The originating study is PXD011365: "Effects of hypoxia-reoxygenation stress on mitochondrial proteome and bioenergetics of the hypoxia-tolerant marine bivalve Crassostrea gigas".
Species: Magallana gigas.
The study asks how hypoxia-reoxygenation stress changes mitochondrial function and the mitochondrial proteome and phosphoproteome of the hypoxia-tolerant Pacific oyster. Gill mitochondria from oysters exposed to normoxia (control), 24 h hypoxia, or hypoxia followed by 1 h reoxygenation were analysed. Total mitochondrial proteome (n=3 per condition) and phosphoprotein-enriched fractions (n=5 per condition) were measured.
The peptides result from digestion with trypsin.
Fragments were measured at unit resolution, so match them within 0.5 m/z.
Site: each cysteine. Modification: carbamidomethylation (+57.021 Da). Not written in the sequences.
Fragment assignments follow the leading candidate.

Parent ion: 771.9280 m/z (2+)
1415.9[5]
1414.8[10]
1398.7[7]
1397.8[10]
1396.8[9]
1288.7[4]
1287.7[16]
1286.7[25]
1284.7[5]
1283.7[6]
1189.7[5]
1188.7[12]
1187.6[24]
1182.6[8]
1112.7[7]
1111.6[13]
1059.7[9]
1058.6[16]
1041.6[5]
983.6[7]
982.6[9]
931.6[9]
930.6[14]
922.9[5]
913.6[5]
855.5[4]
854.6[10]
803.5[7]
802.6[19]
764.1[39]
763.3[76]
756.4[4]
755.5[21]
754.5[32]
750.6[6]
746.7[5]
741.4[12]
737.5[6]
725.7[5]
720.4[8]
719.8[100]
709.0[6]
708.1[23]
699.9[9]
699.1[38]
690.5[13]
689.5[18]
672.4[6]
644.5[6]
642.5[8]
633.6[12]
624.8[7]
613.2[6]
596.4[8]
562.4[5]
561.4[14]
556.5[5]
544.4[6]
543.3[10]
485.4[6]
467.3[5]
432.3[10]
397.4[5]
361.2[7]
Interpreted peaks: 361.2 y3 | 432.3 y4 | 467.3 b4-H2O | 485.4 b4 | 543.3 y5-H2O | 561.4 y5 | 562.4 y5 13C | 596.4 b5-NH3 | 613.2 b5 | 642.5 b11++ | 672.4 y6-NH3 | 689.5 y6 | 699.1 b12++ or y12-H2O++ | 708.1 y12++ | 741.4 b6 | 763.3 parent-H2O++ | 802.6 y7 | 803.5 y7 13C | 854.6 b7 | 855.5 b7 13C | 913.6 y8-NH3 | 930.6 y8 | 931.6 y8 13C | 982.6 b8 | 1041.6 y9-NH3 | 1058.6 y9 | 1059.7 y9 13C | 1111.6 b9 | 1112.7 b9 13C | 1182.6 b10 | 1187.6 y10 | 1188.7 y10 13C | 1283.7 b11 | 1284.7 b11 13C | 1286.7 y11 | 1287.7 y11 13C | 1396.8 b12 | 1397.8 y12-NH3 | 1398.7 y12-NH3 13C | 1414.8 y12 | 1415.9 y12 13C
Proposed sequence: KQVEQQLQEATIK, probability 99%
Mods: none | Formula: C66H115N19O23 | Precursor error: +0.1 ppm | Cleavages seen: 12 of 12 | Protein match: Myosin heavy chain, non-muscle (CGI_10008717, K1QXX7) | Position in protein: 1019-1031 | Protein's organism: Magallana gigas